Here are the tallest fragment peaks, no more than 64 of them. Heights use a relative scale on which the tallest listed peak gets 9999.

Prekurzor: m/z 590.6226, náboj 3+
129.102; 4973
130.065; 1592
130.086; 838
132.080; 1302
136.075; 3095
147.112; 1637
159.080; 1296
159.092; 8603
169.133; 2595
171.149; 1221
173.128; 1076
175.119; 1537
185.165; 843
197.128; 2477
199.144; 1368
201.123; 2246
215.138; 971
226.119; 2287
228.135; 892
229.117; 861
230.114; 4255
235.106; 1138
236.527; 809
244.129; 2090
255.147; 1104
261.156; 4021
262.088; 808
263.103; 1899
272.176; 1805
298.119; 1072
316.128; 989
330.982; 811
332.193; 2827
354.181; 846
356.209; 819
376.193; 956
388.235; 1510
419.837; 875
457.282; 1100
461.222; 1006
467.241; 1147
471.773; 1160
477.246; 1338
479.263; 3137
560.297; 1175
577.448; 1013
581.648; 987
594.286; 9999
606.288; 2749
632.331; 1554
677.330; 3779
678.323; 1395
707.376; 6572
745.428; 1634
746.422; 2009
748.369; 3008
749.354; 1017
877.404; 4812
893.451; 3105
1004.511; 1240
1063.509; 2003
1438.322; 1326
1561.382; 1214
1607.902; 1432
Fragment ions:
y1 +K 147.11
y2 +N 261.16
y3 +A 332.19
y4 +F 479.26
y5 +D 594.29
y6 +I 707.38
y7 +W 893.45
b4 477.25
b5 +E 606.29
b6 +A 677.33
b7 +A 748.37
b8 +E 877.40
y1-H2O 129.10
y1-NH3 130.09
y2-NH3 244.13
b2-NH3 226.12
internal ID-CO 201.12
internal ID 229.12
internal AY 235.11
internal DF 263.10
internal EW-H2O 298.12
internal EW 316.13
Imm-Y 136.08
Imm-W 159.09
Matches:
- KNAYEAAEWIDFANK (0.99)
Formula: C81H116N20O25
Monoisotopic mass: 1768.8420 Da
Precursor error: +2.2 ppm
Share of listed intensity explained: 59%
From protein: Phosphoribosylamine--glycine ligase (purD, B0MGP7)
Location: 396-410
Species: Anaerostipes caccae
Residues the ladder does not order: K1-Y4

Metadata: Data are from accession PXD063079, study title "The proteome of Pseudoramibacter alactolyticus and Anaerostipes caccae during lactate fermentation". The study's record names Anaerostipes caccae and Pseudoramibacter alactolyticus. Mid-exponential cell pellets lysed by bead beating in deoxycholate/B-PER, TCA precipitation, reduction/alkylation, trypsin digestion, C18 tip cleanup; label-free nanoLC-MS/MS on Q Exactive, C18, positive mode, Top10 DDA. The sample: material: cells; time: mid-exponential phase. Proteolysis was carried out with trypsin. Fragmentation by HCD; spectra measured on Q Exactive.